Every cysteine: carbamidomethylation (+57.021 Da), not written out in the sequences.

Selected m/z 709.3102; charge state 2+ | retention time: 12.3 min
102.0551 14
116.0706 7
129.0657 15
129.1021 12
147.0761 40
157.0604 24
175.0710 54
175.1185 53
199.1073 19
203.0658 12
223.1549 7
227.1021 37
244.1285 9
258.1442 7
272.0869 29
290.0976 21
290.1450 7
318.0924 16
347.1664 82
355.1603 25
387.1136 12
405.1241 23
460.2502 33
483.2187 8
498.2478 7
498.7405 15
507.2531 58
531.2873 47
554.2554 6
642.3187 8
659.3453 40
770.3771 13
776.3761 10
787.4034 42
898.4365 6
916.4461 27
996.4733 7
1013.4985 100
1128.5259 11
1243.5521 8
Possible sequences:
  SSDDPEQQAIGDR, probability 90%
Molecular formula: C55H88N18O26; Calculated mass: 1416.6117 Da; Share of listed intensity explained: 93%; From protein: Basic membrane protein family protein (COPRO5265_0859, B5Y8V0); Protein's organism: Coprothermobacter proteolyticus; Observed mass: 1416.606 Da; Order not shown by the fragments: none
Annotation: y1 175.1185 | y2 290.1450 | y3 347.1664 | y4 460.2502 | y5 531.2873 | y6 659.3453 | y7 787.4034 | y8 916.4461 | y9 1013.4985 | y9++ 507.2531 | y10 1128.5259 | y11 1243.5521 | b2 175.0710 | b3 290.0976 | b4 405.1241 | y6-NH3 642.3187 | y7-NH3 770.3771 | y8-H2O 898.4365 | y9-NH3 996.4733 | y9-H2O++ 498.2478 | y9-NH3++ 498.7405 | b2-H2O 157.0604 | b3-H2O 272.0869 | b4-H2O 387.1136 | a2 147.0761 | internal-PE-CO 199.1073 | internal-SD 203.0658 | internal-PE 227.1021 | internal-SDD 318.0924 | internal-PEQ 355.1603 | internal-PEQQ 483.2187 | internal-PEQQA 554.2554 | Imm-E 102.0551

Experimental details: Sample conditions: organism: SEM1b microbial consortium (Ruminiclostridium thermocellum, Coprothermobacter proteolyticus, Methanothermobacter thermautotrophicus and others); material: cells from culture; medium: spruce cellulose medium; time: 13 h. The proteins were cleaved with trypsin. Acquisition: HCD on Q Exactive.